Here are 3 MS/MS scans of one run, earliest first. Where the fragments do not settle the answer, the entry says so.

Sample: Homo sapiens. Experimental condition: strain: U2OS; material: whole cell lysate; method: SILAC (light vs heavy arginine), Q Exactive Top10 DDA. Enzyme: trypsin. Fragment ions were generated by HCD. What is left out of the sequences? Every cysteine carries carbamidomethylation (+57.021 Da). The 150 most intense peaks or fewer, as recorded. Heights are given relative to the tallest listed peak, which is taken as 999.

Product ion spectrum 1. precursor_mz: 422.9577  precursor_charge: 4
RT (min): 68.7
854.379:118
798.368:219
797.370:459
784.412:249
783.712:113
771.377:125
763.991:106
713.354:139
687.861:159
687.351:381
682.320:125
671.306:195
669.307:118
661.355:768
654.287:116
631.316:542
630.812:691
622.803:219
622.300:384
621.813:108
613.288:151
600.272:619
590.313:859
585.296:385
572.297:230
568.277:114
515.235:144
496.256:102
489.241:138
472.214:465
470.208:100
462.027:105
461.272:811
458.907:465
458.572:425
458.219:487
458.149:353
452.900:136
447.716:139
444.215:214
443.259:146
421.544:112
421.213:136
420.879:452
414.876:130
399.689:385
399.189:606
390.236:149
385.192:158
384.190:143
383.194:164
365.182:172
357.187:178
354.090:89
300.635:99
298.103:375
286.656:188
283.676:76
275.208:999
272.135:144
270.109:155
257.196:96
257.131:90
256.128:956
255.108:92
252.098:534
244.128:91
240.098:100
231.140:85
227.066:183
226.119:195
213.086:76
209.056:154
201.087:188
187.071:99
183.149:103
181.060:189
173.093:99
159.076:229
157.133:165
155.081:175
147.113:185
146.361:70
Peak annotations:
y1	147.11
y2	275.21
y3	390.24
y4	461.27
y4²⁺	231.14
y5	590.31
y6	661.36
y11²⁺	630.81
y11³⁺	420.88
y12²⁺	687.35
y12³⁺	458.57
b7	771.38
y2-H2O	257.20
y4-H2O	443.26
y5-H2O	572.30
y5-H2O²⁺	286.66
y11-H2O²⁺	621.81
y11-NH3²⁺	622.30
b2-H2O	227.07
b3-H2O	298.10
b6-H2O	682.32
internal N(deam)A-CO	159.08
internal AE-CO	173.09
internal N(deam)A	187.07
internal AE	201.09
internal DK	244.13
internal DR	272.14
internal RAE	357.19
internal DRAE	472.21
y11³⁺ isotope	421.21
y11³⁺ 2nd isotope	421.54
y12³⁺ isotope	458.91
y11-NH3²⁺ isotope	622.80
y11²⁺ isotope	631.32
Suggested sequence: EN(deam)ALDRAEQAEADKK
ID confidence: tentative, 50%
Lower-ranked matches: EN(deam)AIDRAEQAEADKK [tentative, 50%]
Mass alone cannot separate the I and L versions.
Precursor neutral mass: 1687.802 Da

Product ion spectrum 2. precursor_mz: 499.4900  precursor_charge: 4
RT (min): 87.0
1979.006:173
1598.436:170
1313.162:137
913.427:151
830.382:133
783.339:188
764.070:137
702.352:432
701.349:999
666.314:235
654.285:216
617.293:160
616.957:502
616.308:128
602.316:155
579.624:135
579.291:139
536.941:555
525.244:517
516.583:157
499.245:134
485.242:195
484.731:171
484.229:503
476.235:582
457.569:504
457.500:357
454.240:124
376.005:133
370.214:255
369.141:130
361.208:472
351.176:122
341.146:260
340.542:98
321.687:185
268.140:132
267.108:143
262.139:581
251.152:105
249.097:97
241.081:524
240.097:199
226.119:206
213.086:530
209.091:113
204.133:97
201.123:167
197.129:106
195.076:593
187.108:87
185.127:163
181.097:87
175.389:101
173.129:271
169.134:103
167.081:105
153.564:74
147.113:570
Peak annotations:
y1	147.11
y2	262.14
y3	361.21
y4	476.24
y6	701.35
y6²⁺	351.18
y7	830.38
y8²⁺	484.23
y14³⁺	579.29
b2-H2O	241.08
b3-H2O	369.14
b4-H2O	525.24
b5-H2O	654.29
b6-H2O	783.34
parent⁴⁺	499.25
internal PQ	226.12
internal HE-H2O	249.10
internal LH	251.15
internal HE	267.11
internal PQD	341.15
y8²⁺ isotope	484.73
y14³⁺ isotope	579.62
y6 isotope	702.35
Suggested sequence: EEQREELLHEPQDVDK via the M+1 peak
ID confidence: good, 90%
Matched intensity: 50%; Precursor neutral mass: 1993.931 Da (M+1 peak)

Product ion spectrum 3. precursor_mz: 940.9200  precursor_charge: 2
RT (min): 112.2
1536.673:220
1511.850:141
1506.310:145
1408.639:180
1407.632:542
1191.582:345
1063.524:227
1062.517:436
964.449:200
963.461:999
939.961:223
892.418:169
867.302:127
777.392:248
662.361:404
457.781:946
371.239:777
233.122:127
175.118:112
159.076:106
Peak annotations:
y1	175.12
y3	371.24
y5	662.36
y6	777.39
y7	892.42
y8	963.46
y9	1062.52
y10	1191.58
y12	1407.63
y13	1536.67
b2	159.08
y9 isotope	1063.52
y12 isotope	1408.64
Suggested sequence: ASGQESEEVADDYQPVR via the M+1 peak
ID confidence: good, 90%
Matched intensity: 71%; Precursor neutral mass: 1879.825 Da (M+1 peak)